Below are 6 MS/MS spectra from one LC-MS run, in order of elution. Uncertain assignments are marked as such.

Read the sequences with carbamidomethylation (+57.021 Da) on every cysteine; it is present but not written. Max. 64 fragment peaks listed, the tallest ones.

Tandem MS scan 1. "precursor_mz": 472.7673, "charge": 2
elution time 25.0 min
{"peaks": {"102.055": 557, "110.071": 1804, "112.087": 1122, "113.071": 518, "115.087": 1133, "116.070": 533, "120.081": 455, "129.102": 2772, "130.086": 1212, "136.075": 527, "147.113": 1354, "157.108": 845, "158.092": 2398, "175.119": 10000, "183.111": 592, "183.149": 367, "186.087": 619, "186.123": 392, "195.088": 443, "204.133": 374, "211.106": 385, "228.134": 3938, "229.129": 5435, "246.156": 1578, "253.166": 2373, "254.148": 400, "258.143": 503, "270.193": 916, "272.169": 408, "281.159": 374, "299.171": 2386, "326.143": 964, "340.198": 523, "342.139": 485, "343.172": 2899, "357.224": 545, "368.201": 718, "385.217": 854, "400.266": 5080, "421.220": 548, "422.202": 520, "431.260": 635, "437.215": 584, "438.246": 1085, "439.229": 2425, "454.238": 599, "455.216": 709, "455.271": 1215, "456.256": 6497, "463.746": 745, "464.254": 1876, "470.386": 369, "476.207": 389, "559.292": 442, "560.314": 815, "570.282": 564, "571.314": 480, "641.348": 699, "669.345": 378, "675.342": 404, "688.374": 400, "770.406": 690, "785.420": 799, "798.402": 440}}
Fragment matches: none
Suggested sequence: unknown

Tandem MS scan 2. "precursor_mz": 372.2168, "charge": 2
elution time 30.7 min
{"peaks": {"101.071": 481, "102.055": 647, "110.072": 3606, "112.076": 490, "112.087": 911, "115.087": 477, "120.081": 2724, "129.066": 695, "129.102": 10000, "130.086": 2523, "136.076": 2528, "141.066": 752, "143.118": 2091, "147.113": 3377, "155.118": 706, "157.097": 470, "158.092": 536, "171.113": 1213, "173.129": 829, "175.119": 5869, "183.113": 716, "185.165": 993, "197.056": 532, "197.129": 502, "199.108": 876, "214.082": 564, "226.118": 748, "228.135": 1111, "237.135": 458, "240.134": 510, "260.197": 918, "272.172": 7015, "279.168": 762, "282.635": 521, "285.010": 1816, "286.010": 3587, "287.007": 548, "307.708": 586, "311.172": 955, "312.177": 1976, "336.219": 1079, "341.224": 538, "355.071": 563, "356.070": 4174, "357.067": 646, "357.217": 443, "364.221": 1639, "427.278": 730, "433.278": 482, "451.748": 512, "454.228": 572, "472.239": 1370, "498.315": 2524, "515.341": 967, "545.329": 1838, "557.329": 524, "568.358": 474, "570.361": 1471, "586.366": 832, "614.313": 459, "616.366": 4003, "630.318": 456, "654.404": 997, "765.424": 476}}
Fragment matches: none
Suggested sequence: no reliable match

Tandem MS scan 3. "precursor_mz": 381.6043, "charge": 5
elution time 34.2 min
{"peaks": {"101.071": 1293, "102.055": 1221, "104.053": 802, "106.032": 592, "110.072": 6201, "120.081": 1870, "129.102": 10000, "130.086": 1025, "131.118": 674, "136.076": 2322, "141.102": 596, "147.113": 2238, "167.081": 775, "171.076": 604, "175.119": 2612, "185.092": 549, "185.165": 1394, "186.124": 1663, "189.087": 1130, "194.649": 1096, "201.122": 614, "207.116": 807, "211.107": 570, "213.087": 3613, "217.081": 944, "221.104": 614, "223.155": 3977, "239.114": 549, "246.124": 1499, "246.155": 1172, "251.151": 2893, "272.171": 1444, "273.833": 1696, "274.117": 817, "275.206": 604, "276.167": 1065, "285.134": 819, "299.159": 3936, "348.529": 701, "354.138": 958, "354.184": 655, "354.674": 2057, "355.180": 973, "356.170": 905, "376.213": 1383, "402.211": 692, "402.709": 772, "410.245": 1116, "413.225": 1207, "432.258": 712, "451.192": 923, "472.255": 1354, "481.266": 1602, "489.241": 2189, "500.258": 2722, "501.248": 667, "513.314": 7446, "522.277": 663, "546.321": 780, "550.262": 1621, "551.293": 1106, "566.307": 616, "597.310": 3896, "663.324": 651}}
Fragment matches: none
Suggested sequence: unidentified

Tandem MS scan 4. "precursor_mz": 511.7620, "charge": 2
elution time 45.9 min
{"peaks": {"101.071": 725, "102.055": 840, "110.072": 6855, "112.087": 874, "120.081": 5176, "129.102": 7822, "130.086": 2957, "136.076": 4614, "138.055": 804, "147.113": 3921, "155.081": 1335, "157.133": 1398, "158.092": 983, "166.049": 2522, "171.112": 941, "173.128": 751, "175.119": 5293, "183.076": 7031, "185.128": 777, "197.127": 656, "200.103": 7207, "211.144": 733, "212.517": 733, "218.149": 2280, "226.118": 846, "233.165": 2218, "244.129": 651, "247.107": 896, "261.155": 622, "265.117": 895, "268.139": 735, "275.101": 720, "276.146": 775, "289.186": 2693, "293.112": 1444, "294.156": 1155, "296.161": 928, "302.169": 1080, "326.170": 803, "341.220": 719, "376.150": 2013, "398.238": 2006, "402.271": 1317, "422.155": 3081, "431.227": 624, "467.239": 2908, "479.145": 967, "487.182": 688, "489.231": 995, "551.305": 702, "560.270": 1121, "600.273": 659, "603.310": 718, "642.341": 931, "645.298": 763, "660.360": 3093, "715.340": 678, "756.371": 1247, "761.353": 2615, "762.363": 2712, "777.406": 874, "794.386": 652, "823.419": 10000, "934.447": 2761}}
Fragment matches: none
Suggested sequence: unknown

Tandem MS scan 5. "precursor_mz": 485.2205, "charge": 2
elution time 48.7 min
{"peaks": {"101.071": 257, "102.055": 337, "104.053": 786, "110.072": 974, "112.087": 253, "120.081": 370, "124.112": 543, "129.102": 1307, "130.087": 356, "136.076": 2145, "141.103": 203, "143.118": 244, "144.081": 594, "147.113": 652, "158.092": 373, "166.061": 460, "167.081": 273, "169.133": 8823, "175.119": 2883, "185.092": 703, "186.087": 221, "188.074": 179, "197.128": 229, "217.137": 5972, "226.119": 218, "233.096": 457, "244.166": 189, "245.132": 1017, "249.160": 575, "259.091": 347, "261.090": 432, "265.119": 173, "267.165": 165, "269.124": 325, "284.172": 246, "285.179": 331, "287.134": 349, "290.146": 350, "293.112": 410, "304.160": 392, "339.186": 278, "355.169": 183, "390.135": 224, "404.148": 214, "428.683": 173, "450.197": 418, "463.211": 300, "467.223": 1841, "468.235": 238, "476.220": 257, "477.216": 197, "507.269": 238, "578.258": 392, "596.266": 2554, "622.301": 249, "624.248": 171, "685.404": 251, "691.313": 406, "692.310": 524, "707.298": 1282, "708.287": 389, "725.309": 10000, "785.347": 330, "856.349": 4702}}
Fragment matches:
mz,ion
175.119,y1
304.160,y2
467.223,y3
596.266,y4
725.309,y5
856.349,y6
245.132,b2
158.092,y1-17
287.134,y2-17
450.197,y3-17
578.258,y4-18
707.298,y5-18
708.287,y5-17
217.137,a2
476.220,p-18^2
233.096,int. ME-28
259.091,int. EE
261.090,int. ME
265.119,int. EY-28
293.112,int. EY
390.135,int. MEE
102.055,immonium E
104.053,immonium M
112.087,immonium R-17
136.076,immonium Y
Suggested sequence: LMEEYER
Match probability: 98%
Mods: none; Source protein: Alpha-actinin-2 (Actn2, Q9JI91)

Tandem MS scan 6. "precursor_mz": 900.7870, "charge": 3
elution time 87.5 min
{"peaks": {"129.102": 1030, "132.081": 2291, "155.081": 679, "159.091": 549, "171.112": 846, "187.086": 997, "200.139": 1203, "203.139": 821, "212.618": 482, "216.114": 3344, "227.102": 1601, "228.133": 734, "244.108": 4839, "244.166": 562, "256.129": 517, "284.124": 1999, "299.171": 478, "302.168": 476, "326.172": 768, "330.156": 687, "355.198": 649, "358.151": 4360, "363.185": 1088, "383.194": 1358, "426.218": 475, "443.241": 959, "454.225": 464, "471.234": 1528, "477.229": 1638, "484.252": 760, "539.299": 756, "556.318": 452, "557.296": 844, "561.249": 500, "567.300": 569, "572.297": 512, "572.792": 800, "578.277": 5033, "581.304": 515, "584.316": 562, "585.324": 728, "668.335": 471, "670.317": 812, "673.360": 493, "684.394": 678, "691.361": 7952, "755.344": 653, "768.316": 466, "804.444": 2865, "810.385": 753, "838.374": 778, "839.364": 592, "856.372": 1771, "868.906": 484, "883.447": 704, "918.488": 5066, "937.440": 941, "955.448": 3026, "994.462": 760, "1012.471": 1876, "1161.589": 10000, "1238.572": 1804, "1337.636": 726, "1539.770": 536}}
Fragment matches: none
Suggested sequence: none found

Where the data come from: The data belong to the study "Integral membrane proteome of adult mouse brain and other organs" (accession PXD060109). Sample: Mus musculus. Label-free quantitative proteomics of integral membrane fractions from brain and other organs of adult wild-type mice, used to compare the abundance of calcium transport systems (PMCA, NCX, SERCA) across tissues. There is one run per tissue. Sample details: genotype: wild type; material: heart; extract: integral membrane fraction (carbonate-extracted); time: adult. Proteins were digested with trypsin.